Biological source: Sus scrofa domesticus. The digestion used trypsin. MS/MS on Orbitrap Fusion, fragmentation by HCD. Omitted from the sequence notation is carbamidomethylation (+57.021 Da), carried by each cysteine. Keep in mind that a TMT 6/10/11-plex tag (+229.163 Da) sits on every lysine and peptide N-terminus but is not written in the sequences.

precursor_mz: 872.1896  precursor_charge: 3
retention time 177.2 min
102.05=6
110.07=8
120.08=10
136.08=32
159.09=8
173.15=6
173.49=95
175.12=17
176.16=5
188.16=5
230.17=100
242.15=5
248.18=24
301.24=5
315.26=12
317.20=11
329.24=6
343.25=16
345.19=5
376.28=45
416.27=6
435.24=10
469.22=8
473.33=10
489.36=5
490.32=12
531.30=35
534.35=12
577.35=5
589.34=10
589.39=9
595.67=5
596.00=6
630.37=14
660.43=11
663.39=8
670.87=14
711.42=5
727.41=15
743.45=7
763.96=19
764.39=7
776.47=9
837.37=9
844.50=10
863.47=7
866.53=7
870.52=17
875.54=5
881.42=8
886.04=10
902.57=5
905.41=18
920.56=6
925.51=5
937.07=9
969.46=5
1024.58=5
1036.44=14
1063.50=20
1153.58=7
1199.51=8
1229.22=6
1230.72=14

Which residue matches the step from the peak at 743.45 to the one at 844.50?
Measured gap 101.05 versus residue mass 101.05: a match to threonine (T).

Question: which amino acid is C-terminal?
Lysine (K).

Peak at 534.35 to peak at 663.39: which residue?
The gap is 129.04, which matches glutamate (E), residue mass 129.04.

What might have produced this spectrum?
SVDVITPLKDVNVIEGTK, probability 99%

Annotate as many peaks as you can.
376.28 is y1, 534.35 is y3, 663.39 is y4, 776.47 is y5, 875.54 is y6, 886.04 is y12 2+, 317.20 is b1, 416.27 is b2, 531.30 is b3, 630.37 is b4, 743.45 is b5, 844.50 is b6, 763.96 is b10 2+, 870.52 is b12 2+, 102.05 is Imm-E, 230.17 is whole tag

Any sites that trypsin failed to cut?
Total missed: 1 (after K9).

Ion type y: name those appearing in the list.
y1, y3, y4, y5, y6 and y12.